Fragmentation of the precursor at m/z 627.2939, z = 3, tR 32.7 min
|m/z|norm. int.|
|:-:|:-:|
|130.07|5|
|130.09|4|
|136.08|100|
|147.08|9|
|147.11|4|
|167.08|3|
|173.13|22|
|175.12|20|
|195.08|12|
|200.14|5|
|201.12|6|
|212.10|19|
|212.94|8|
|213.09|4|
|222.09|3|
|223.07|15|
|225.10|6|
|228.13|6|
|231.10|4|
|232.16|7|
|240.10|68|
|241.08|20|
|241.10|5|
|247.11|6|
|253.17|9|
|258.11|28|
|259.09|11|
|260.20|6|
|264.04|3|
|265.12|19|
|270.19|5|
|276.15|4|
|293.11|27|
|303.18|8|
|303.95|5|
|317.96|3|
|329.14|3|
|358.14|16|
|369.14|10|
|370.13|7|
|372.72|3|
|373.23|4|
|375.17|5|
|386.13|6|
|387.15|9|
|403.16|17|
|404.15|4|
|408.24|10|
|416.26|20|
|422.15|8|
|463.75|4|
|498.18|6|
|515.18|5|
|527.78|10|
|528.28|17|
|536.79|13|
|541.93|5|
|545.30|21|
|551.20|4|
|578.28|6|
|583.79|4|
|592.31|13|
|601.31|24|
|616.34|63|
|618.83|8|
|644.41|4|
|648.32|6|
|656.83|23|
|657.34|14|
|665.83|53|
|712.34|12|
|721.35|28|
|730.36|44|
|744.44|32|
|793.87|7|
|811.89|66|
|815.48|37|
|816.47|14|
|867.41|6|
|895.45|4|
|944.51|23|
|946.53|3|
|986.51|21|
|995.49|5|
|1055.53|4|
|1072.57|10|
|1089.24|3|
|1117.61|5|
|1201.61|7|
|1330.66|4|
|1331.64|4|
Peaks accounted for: 136.08 imm Y; 240.10 b2-H2O; 811.89 y13²⁺; 616.34 y5; 665.83 y11²⁺; 730.36 y12²⁺; 815.48 y7; 744.44 y6; 721.35 y12-H2O²⁺; 258.11 b2; 293.11 YE internal; 601.31 y10²⁺; 944.51 y8; 656.83 y11-H2O²⁺; 545.30 y4; 416.26 y3; 175.12 y1; 241.08 b2-NH3; 265.12 YE-CO internal; 528.28 y4-NH3; 403.16 b3-H2O; 592.31 y10-H2O²⁺; 536.79 y9²⁺; 259.09 EE internal; 527.78 y9-H2O²⁺; 1072.57 y9; 408.24 y7²⁺; 422.15 YEE internal; 303.18 y2; 1201.61 y10; 867.41 y14-NH3²⁺; 200.14 AK internal; 1330.66 y11; 551.20 YEEE internal; 231.10 EE-CO internal; 463.75 y8-H2O²⁺; 329.14 QEA internal
ID: EQYEEEQEAKAELQR (prob. 0.99)
Modified residues: none | Elemental formula: C78H122N22O32 | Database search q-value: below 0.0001 | Neutral mass: 1878.860 Da | Order taken from the database: E1-Q2

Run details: The sample was obtained from Mus musculus. Proteolysis was carried out with trypsin. Fragmentation was carried out by HCD, with Q Exactive HF as the instrument.